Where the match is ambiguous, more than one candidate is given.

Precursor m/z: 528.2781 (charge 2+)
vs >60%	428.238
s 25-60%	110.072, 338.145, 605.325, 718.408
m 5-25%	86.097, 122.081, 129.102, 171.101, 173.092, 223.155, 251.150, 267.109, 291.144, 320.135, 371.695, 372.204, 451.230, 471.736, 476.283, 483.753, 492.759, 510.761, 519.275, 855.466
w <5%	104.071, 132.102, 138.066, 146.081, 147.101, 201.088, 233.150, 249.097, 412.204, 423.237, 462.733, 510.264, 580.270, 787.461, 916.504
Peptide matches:
1. AEHIESRTL: 99%
Modified residues: none; Calculated mass: 1054.5407 Da; Error: +0.9 ppm; Share of listed intensity explained: 81%; Residues whose order the peaks leave open: S6-R7
Peak assignments: 428.24 = y7^2, 718.41 = y6, 605.33 = y5, 338.15 = b3, 110.07 = H immonium, 476.28 = y4, 855.47 = y7, 173.09 = a2, 320.14 = b3-H2O, 223.16 = int(HI-CO), 451.23 = b4, 267.11 = int(EH), 483.75 = y8-H2O^2, 251.15 = int(HI), 86.10 = L/I immonium, 492.76 = y8^2, 519.28 = prec-H2O^2, 201.09 = b2, 249.10 = int(EH-H2O), 423.24 = a4, 580.27 = b5, 412.20 = b7^2, 462.73 = b8^2, 233.15 = y2, 132.10 = y1

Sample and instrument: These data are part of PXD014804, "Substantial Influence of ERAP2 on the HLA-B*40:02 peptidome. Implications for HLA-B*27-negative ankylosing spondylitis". Sampled organism(s): Homo sapiens. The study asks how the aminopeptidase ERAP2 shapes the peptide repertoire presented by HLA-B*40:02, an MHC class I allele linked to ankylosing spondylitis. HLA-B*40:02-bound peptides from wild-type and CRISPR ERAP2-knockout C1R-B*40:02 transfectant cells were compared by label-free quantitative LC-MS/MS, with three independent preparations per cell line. Was there a digestion step? No, the peptides were measured without protease treatment. The peptide ions were fragmented by HCD; the mass spectrometer was Q Exactive.